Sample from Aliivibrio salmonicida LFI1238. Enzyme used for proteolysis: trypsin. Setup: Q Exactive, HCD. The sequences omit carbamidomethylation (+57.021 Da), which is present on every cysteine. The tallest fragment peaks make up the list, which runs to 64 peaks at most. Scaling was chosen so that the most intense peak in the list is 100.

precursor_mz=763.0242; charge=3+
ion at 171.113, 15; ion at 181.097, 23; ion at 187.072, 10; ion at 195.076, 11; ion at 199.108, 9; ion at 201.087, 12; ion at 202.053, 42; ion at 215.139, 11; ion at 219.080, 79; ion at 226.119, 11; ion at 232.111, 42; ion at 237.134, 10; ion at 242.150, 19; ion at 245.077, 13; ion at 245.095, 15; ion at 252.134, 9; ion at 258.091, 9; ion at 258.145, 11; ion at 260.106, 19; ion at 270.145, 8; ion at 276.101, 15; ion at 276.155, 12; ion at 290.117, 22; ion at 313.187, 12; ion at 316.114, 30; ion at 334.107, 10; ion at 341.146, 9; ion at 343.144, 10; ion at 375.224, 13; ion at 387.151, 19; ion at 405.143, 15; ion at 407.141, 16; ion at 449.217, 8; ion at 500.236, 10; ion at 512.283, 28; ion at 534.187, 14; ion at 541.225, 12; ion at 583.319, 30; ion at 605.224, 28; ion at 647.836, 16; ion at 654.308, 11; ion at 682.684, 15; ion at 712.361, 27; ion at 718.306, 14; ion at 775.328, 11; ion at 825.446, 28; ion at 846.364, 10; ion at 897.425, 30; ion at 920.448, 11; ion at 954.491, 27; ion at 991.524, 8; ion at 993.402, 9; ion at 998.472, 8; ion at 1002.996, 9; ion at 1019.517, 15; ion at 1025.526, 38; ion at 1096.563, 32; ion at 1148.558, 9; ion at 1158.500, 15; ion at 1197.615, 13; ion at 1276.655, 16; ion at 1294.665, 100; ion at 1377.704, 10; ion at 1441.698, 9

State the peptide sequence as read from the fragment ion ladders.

The precursor at m/z 763.0242, charge 3+, has a neutral mass of 2286.051 Da.

y-ion series, C-terminus onward, starting at 19.018 (water plus a proton):
y2 276.155: +257.137 = a gap that fits E + K, or R + T (order open)
y3 375.224: +99.069 = V
y4 512.283: +137.059 = H
y5 583.319: +71.036 = A
y6 712.361: +129.042 = E
y7 825.446: +113.085 = L/I
y8 954.491: +129.045 = E
y9 1025.526: +71.035 = A
y10 1096.563: +71.037 = A
y11 1197.615: +101.052 = T
y12 1294.665: +97.050 = P
y13 1441.698: +147.033 = M(+15.99)
From the last y ion up to MH+: 845.36 = an unassigned stretch

b series (read from the N-terminus; start 1.007, a proton):
b2 219.080: +218.073 = a gap that fits A + M(+15.99), or M + S (order open)
b3 290.117: +71.037 = A
b4 405.143: +115.026 = D
b5 534.187: +129.044 = E
b6 605.224: +71.037 = A
b7 718.306: +113.082 = L/I
b8 846.364: +128.058 = Q
b9 993.402: +147.038 = M(+15.99)

Reading, N- to C-terminus: [218.073 Da]ADEALQM(ox)PTAAELEAHV[257.137 Da] (unresolved stretches are given as masses). Any L could be I.

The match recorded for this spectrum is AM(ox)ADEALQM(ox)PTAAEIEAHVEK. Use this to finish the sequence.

The gap of 218.073 is AM(ox), calculated 218.073.
The gap of 257.137 is EK, calculated 257.138.
Its calculated mass is 2286.051 Da, and the precursor gives 2286.051.

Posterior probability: 0.99
Matched peaks: 276.155 -> y2 | 375.224 -> y3 | 512.283 -> y4 | 583.319 -> y5 | 712.361 -> y6 | 825.446 -> y7 | 954.491 -> y8 | 1025.526 -> y9 | 1096.563 -> y10 | 1197.615 -> y11 | 1294.665 -> y12 | 647.836 -> y12^2+ | 1441.698 -> y13 | 219.080 -> b2 | 290.117 -> b3 | 405.143 -> b4 | 534.187 -> b5 | 605.224 -> b6 | 718.306 -> b7 | 846.364 -> b8 | 993.402 -> b9 | 258.145 -> y2-H2O | 1276.655 -> y12-H2O | 1377.704 -> y13-CH4SO | 226.119 -> b3-CH4SO | 341.146 -> b4-CH4SO | 541.225 -> b6-CH4SO | 654.308 -> b7-CH4SO | 171.113 -> int. PT-CO | 181.097 -> int. PT-H2O | 187.072 -> int. AD | 199.108 -> int. PT | 201.087 -> int. EA | 237.134 -> int. HV | 242.150 -> int. LQ | 245.077 -> int. DE | 245.095 -> int. M(ox)P | 252.134 -> int. PTA-H2O | 270.145 -> int. PTA | 276.101 -> int. QM(ox) | 313.187 -> int. ALQ | 316.114 -> int. ADE | 334.107 -> int. M(ox)AD | 387.151 -> int. ADEA
Further peaks fit a co-eluting peptide: CVM(ox)PDTRPGIAFDENGICTPCLNHEK [z=4] - 260.106 -> b2 | 407.141 -> b3 | 897.425 -> y7 | 998.472 -> y8 | 1158.500 -> y9